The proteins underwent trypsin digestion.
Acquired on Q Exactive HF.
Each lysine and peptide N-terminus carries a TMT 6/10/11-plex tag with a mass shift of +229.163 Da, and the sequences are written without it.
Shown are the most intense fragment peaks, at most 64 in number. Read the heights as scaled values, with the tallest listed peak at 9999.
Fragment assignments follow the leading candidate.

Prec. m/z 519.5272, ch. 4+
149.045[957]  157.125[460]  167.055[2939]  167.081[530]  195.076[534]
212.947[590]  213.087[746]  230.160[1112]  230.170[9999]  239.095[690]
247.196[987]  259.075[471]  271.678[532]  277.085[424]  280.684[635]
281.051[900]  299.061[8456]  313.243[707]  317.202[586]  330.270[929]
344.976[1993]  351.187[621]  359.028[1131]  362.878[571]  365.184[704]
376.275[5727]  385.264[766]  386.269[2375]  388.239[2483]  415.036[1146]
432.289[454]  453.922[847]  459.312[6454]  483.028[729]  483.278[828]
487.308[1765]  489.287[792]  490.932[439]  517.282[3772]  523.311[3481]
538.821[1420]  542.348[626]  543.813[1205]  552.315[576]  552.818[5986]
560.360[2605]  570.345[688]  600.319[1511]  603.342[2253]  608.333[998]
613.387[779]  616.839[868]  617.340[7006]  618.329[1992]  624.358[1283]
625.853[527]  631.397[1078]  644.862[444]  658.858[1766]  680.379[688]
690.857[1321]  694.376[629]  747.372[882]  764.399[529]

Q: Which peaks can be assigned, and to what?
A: 376.275 y1+ +K; 523.311 y2+ +M[+15.9949]; 624.358 y3+ +T; 317.202 b1+ +S; 388.239 b2+ +A; 517.282 b3+ +E; 618.329 b4+ +T; 747.372 b5+ +E; 552.818 b6++ +K; 617.340 b7++ +E; 690.857 b8++ +M[+15.9949]; 459.312 y2-CH4SO+; 560.360 y3-CH4SO+; 631.397 y4-CH4SO+; 600.319 b4-H2O+; 543.813 b6-H2O++; 608.333 b7-H2O++; 489.287 a3+; 230.170 intact tag

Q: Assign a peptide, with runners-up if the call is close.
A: {"SAETEKEM[+15.9949]ATM[+15.9949]K": 0.99}

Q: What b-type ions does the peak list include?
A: b1, b2, b3, b4, b5, b6, b7 and b8.

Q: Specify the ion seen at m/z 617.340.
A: Ion b7++ is the peak at m/z 617.340: the first 7 residues (SAETEKE), charge 2+.

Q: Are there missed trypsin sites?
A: n = 1; after K6.

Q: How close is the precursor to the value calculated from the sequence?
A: The calculated m/z is 519.5296, so the error is -4.7 ppm.